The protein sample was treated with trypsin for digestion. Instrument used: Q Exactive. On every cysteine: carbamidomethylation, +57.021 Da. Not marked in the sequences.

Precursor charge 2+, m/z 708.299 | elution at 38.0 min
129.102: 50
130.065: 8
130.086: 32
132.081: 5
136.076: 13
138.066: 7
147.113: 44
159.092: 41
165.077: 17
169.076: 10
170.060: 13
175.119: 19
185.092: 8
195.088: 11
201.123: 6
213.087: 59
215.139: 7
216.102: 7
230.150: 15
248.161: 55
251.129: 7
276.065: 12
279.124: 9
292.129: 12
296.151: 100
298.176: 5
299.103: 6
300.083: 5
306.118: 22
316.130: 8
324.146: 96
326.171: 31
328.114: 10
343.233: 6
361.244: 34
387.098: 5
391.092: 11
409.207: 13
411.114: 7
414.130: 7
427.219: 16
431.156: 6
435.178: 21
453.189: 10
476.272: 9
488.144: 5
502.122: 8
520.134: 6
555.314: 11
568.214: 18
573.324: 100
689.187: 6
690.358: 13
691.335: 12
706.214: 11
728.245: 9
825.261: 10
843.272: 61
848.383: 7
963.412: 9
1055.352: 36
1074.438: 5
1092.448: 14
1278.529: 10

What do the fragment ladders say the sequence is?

Given a precursor m/z of 708.299 and a charge of 2+, the neutral mass equals 1414.583 Da.

From a start of water plus a proton (19.018), the y ions read from the C-terminal end:
y1 147.113: +128.095 = K
y2 248.161: +101.048 = T
y3 361.244: +113.083 = L/I
y4 476.272: +115.028 = D
y5 573.324: +97.052 = P
y7 848.383: +275.059 = a gap, perhaps C(+57.02) + D
y8 963.412: +115.029 = D
y9 1092.448: +129.036 = E
y10 1278.529: +186.081 = W
The last y ion falls 137.06 short of MH+, which corresponds to H

We read the b series from the N-terminus, starting from a proton (1.007):
b2 324.146: +323.139 = a gap, perhaps H + W
b3 453.189: +129.043 = E
b4 568.214: +115.025 = D
b5 728.245: +160.031 = C(+57.02)
b6 843.272: +115.027 = D
b8 1055.352: +212.080 = a gap, perhaps D + P
Spacing between the final b ion and MH+ minus water: 342.23 = a gap, not read here

Peptide match HWEDCDPDLTK; calc. mass 1414.582 Da. The steps do not tell L from I, so the letters chosen there are not shown by the ladders.

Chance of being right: 99%
Peak identities: 147.113 y1; 248.161 y2; 361.244 y3; 476.272 y4; 573.324 y5; 848.383 y7; 963.412 y8; 1092.448 y9; 1278.529 y10; 324.146 b2; 453.189 b3; 568.214 b4; 728.245 b5; 843.272 b6; 1055.352 b8; 129.102 y1-H2O; 130.086 y1-NH3; 230.150 y2-H2O; 343.233 y3-H2O; 555.314 y5-H2O; 1074.438 y9-H2O; 435.178 b3-H2O; 825.261 b6-H2O; 296.151 a2; 185.092 internal DP-CO; 213.087 internal DP; 215.139 internal LT; 276.065 internal DC; 316.130 internal WE; 326.171 internal PDL; 328.114 internal DPD; 391.092 internal DCD; 427.219 internal PDLT; 431.156 internal WED; 488.144 internal DCDP; 520.134 internal EDCD; 159.092 Imm-W